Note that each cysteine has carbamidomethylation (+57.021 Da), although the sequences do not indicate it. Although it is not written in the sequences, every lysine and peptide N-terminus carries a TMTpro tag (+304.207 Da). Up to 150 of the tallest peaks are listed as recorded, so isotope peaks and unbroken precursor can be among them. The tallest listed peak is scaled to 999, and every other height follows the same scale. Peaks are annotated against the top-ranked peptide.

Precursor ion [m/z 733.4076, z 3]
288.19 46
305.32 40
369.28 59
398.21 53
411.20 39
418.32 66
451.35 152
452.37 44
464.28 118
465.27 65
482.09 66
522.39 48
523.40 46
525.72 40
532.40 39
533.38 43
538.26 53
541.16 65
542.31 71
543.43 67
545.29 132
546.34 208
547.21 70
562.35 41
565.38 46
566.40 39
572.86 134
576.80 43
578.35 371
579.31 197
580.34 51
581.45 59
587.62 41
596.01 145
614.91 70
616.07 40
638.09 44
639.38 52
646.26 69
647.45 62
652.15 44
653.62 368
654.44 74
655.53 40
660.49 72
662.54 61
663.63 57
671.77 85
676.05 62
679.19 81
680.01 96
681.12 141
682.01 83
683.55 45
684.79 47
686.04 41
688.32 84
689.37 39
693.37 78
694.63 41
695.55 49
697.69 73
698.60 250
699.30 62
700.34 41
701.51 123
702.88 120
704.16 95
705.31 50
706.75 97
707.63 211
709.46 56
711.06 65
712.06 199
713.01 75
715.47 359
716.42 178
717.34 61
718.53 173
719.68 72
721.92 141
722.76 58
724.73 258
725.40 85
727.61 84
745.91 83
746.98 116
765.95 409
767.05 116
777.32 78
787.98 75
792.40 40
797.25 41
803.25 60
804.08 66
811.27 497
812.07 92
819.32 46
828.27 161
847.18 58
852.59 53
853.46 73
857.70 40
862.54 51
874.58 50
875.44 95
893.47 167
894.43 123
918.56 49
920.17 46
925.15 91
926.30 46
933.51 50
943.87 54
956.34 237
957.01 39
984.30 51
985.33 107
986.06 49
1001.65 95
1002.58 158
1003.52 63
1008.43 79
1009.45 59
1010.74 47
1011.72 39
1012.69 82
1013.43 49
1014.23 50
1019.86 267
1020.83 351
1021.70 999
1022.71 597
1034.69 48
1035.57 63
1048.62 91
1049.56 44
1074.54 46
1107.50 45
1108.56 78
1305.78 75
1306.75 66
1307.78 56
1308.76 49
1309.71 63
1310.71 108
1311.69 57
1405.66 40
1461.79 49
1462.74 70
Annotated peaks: 545.29 (y10-H2O^2); 546.34 (b5^2); 578.35 (y5); 596.01 (b6^2); 653.62 (b7^2); 693.37 (y6); 702.88 (y13^2); 704.16 (b8^2); 727.61 (precursor-H2O^3); 792.40 (y7); 811.27 (b10^2); 893.47 (y8); 894.43 (y8+i); 1008.43 (y9); 1009.45 (y9+i); 1012.69 (b14^2); 1107.50 (y10); 1305.78 (b7); 1306.75 (b7+i); 1461.79 (y14)
Peptide call: KGPAEVDTVDAFQGR [99%]
Chemical formula: C84[13C]14H158N22[15N]4O30
Error: +1.0 ppm
Bond coverage: 9 of 14
Taxon: Homo sapiens

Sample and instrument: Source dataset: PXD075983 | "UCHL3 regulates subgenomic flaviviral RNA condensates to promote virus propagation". Material from Homo sapiens was analysed. The study asks which host proteins associate with Zika virus subgenomic flaviviral RNA (sfRNA) during infection. HEK293 cells expressing a BoxB-tagged sfRNA or a control RNA motif together with the BASU biotin ligase were infected with Zika virus or mock-infected, and biotinylated proteins were captured on streptavidin and quantified by isobaric-labelled LC-MS/MS. The sample: strain: HEK293; material: streptavidin pulldown of cell lysate; extract: biotinylated proteins (BASU proximity labelling, streptavidin enrichment); mixed conditions: ZIKV sfRNA-BoxB or control RNA motif, Zika virus or mock infection. Peptides were produced with trypsin as the protease. Instrument and fragmentation method: Q Exactive HF, CID. Low-resolution MS/MS; allow 0.5 m/z on fragment masses.